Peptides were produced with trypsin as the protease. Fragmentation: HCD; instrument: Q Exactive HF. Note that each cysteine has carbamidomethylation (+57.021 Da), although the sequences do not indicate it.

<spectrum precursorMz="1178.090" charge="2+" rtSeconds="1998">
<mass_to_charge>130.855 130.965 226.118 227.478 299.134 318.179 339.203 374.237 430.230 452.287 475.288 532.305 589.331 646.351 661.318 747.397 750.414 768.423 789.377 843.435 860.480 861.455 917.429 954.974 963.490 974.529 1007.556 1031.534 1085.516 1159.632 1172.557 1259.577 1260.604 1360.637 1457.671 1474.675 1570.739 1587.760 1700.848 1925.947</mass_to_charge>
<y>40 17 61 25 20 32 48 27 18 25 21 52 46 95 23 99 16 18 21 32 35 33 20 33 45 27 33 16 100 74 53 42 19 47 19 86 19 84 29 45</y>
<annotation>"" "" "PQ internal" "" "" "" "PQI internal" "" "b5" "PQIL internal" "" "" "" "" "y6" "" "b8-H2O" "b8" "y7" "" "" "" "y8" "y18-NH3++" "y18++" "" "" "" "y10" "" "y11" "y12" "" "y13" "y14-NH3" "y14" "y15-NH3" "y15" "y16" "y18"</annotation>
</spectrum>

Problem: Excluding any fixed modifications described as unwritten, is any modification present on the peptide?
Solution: None to report.

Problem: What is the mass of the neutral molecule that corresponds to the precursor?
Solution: Neutral mass = 2 × (m/z − 1.00728) = 2354.165 Da.

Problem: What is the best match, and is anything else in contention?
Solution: LGSTAPQILNTSSPAQQAENEAK
Certainty: 99%
Other candidates: none

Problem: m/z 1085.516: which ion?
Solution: m/z 1085.516 is y10: the last 10 residues (PAQQAENEAK), charge 1+.